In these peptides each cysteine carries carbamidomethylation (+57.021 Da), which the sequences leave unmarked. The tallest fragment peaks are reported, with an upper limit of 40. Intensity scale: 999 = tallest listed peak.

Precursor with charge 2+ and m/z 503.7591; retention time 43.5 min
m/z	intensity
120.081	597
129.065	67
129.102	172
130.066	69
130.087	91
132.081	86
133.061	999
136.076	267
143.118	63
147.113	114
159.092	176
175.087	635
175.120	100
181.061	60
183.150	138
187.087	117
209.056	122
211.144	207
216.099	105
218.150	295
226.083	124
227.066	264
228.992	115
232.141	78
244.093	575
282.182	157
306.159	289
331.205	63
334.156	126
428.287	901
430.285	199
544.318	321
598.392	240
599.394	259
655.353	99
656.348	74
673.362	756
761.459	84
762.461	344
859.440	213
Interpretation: FWENVVGR
Match confidence: 99%
Mods: none; Theoretical neutral mass: 1005.5032 Da; Precursor mass error: +0.4 ppm
Ions assigned: 120.081 -> imm. F; 159.092 -> imm. W; 175.120 -> y1; 232.141 -> y2; 306.159 -> a2; 331.205 -> y3; 334.156 -> b2; 430.285 -> y4; 544.318 -> y5; 655.353 -> y6-H2O; 656.348 -> y6-NH3; 673.362 -> y6; 859.440 -> y7

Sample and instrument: Sample details: organism: Metallosphaera javensis; material: whole cells; treatment: none (host monoculture). Cleaved with trypsin. Fragmentation by HCD; spectra measured on Orbitrap Exploris 480.